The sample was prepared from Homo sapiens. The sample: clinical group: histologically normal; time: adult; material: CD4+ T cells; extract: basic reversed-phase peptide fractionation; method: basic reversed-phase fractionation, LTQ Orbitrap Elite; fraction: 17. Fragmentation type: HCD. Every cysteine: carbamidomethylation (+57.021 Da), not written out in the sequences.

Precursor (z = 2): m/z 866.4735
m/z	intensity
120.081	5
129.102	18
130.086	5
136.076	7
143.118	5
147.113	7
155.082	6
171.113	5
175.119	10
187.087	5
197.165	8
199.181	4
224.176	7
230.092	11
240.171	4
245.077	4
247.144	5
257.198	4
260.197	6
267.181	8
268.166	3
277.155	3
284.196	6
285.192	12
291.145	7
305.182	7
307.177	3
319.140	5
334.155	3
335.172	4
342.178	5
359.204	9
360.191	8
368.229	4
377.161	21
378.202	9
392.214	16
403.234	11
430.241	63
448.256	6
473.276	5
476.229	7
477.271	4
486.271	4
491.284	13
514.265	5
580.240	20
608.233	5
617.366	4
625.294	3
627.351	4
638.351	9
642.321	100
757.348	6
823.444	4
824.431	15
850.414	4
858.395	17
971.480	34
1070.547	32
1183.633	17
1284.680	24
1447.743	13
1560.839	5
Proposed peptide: (carb)-KLYTLVLTDPDAPSR (fairly high, 90%)
Cleavages seen: 12 of 14
Precursor neutral mass: 1730.932 Da
Marked peaks: imm(Y) at 136.076; y1 at 175.119; a2 at 257.198; b2-H2O at 267.181; b2-NH3 at 268.166; internal LY at 277.155; b2 at 285.192; y3-NH3 at 342.178; y3 at 359.204; internal LYT-H2O at 360.191; internal LYT at 378.202; y4 at 430.241; b3 at 448.256; internal YTLV at 477.271; internal LYTL at 491.284; y6-NH3 at 625.294; y6 at 642.321; y7 at 757.348; y8 at 858.395; y9 at 971.480; y10 at 1070.547; y11 at 1183.633; y12 at 1284.680; y13 at 1447.743; y14 at 1560.839